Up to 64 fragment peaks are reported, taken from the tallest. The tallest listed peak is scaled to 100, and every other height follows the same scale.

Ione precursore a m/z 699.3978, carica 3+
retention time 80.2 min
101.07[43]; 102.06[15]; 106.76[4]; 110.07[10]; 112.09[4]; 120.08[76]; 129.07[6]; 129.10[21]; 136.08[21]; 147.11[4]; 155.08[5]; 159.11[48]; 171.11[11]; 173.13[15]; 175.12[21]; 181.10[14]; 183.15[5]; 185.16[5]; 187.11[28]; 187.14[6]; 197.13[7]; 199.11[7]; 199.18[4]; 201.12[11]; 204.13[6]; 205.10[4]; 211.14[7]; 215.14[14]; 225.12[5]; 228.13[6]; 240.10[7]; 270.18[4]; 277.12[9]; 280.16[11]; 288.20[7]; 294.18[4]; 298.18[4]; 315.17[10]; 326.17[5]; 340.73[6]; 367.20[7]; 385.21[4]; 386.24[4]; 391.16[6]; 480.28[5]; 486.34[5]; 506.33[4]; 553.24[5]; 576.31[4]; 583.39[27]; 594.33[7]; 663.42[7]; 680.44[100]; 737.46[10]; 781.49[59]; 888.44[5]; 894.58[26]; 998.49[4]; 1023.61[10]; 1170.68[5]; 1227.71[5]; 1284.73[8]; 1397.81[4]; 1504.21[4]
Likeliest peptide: SVQPTVSLGGFEITPPVVLR
P(correct): 0.99
Modified residues: none | Molecular formula: C96H158N24O28 | Calculated monoisotopic mass: 2095.1677 Da | Backbone bonds with an ion: 14 of 19 | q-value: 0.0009 | Neutral mass: 2095.172 Da
Interpreted peaks: 175.12 -> y1, 288.20 -> y2, 486.34 -> y4, 583.39 -> y5, 680.44 -> y6, 340.73 -> y6++, 781.49 -> y7, 894.58 -> y8, 1023.61 -> y9, 1170.68 -> y10, 1227.71 -> y11, 1284.73 -> y12, 1397.81 -> y13, 187.11 -> b2, 315.17 -> b3, 663.42 -> y6-NH3, 594.33 -> b6-H2O, 159.11 -> a2, 171.11 -> internal LG, 173.13 -> internal TV-CO, 181.10 -> internal PT-H2O, 187.14 -> internal IT-CO, 197.13 -> internal PV, 199.11 -> internal PT, 201.12 -> internal TV, 205.10 -> internal GF, 215.14 -> internal IT, 228.13 -> internal VQ, 277.12 -> internal FE, 280.16 -> internal PTV-H2O, 294.18 -> internal PPV, 298.18 -> internal PTV, 385.21 -> internal PTVS, 391.16 -> internal GGFE, 506.33 -> internal PPVVL, 101.07 -> imm Q, 102.06 -> imm E, 112.09 -> imm R-NH3, 120.08 -> imm F

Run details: The sample under study is from Mus musculus. The sample: strain: Fh1-/- clone 1 cell line; material: cells; genotype: Fh1 knockout; time: 48 hours culture; extract: RIME immunoprecipitation, on-bead tryptic digest. Digestion of the proteins employed trypsin. The measurements used Q Exactive HF as the mass spectrometer and HCD for fragmentation.